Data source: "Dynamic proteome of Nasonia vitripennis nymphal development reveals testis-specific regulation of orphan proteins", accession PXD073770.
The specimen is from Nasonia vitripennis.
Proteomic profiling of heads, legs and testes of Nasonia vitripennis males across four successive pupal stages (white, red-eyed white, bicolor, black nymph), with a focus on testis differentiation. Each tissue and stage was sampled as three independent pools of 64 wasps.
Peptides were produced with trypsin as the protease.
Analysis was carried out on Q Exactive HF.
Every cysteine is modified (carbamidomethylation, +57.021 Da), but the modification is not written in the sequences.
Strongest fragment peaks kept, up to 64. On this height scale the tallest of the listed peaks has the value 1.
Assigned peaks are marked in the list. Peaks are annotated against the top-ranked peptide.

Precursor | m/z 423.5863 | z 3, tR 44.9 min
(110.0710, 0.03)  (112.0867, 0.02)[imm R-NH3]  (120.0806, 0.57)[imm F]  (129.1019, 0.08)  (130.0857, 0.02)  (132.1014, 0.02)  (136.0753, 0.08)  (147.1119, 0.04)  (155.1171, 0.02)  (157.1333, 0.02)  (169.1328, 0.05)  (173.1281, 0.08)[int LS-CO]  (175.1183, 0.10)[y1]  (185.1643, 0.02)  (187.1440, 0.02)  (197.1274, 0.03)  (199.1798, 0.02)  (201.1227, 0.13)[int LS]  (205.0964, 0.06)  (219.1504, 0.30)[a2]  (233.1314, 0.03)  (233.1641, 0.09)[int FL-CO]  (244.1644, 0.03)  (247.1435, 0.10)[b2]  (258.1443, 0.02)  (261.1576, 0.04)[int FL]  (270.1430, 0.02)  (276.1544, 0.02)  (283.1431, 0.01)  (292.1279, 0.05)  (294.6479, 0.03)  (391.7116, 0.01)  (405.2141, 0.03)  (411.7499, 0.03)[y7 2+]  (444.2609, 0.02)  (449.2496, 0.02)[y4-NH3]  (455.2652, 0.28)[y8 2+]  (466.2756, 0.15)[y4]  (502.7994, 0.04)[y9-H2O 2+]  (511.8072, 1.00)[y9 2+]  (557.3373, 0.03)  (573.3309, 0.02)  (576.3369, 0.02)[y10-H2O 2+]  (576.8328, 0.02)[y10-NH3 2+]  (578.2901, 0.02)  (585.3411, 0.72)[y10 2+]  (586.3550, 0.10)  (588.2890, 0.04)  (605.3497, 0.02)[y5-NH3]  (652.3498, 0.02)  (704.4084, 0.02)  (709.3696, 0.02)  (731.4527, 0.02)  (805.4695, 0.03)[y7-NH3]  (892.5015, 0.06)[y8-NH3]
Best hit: VFLSSIRPPPR, probability 99%
Elemental formula: C59H97N17O14
Precursor error: -2.4 ppm
Explained intensity: 78%
Bonds covered: 6 of 10
Measured neutral mass: 1267.737 Da
Order not shown by the fragments: S5-R7